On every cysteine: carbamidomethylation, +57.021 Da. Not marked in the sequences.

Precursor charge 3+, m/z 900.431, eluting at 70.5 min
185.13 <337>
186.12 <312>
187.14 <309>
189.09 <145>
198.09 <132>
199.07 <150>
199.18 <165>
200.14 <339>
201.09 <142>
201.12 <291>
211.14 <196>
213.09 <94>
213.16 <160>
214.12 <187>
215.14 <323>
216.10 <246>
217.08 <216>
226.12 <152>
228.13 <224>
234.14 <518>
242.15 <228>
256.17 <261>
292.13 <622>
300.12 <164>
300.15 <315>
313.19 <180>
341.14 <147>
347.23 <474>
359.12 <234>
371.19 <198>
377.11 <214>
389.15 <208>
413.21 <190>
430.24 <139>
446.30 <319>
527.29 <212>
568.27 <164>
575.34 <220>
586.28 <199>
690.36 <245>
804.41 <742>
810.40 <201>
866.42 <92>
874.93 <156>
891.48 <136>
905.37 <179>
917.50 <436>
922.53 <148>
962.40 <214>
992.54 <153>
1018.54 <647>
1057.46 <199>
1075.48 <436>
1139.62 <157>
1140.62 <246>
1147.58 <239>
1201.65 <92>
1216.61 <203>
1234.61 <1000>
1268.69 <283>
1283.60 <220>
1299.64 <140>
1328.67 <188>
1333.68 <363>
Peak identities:
mz,ion
234.14,y2 +SK
347.23,y3 +L
446.30,y4 +V
575.34,y5 +E
690.36,y6 +D
804.41,y7 +N
917.50,y8 +L
1018.54,y9 +T
1147.58,y10 +E
1234.61,y11 +S
1333.68,y12 +V
300.15,b3 +GIE
371.19,b4 +A
586.28,b7 +SGA
1075.48,b11
215.14,y4-NH3++
1216.61,y11-H2O
568.27,b7-H2O
1057.46,b11-H2O
189.09,int SE-CO
198.09,int ASG-H2O
199.07,int SE-H2O
200.14,int QV-CO
201.09,int EA
201.12,int LS
213.16,int VL
216.10,int ASG
217.08,int SE
228.13,int QV
292.13,int YQ
359.12,int NDE
377.11,int TCD
389.15,int CDI
Matches:
1. GIEASGATCDIYQVSETLNDEVLSK (prob. 99%)
Modified residues: only the fixed ones | Formula: C113H183N29O45S | Calculated mass: 2698.2644 Da | Share of listed intensity explained: 64% | Bond coverage: 15 of 24 | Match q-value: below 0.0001 | Source protein: Flavodoxin-like domain-containing protein (PTTT1_LOCUS22711, A0A8J9S922) | Protein positions: 24-48 | Neutral mass: 2698.271 Da | Order not shown by the fragments: G1-E3, S5-A7, T8-I11, Y12-Q13, S24-K25

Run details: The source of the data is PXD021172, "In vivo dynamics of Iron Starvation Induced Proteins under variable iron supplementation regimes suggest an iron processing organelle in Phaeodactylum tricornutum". The sample material stems from Phaeodactylum tricornutum. The sample: material: cells. Digestion of the proteins employed trypsin. Which instrument? Q Exactive Plus.